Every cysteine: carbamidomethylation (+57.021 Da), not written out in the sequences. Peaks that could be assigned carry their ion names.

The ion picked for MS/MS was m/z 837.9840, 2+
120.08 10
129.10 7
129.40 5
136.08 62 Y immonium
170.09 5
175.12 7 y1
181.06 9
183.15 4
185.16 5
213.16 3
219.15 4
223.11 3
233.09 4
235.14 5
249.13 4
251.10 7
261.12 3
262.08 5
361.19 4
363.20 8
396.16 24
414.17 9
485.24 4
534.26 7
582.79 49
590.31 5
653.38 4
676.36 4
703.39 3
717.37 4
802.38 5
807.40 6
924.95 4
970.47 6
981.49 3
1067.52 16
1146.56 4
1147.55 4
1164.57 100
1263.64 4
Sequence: MGIYGVEVVITKPLR
Conf.: 0.60
Lower-ranked matches: something unlisted (prob. 0.40)
Apparently also in the isolation window: YSYVPPYMVVDTSR (2+, m/z 838.90): 251.10 [b2], 363.20 [y3], 414.17 [b3], 676.36 [y6], 807.40 [y7], 970.47 [y8], 1067.52 [y9], 1164.57 [y10], 1263.64 [y11]

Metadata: Experimental condition: organism: Metallosphaera javensis and Candidatus Micrarchaeota ARM-1; material: whole cells; treatment: co-culture with symbiont ARM-1. Proteins were digested with trypsin. Instrument: Orbitrap Exploris 480, HCD.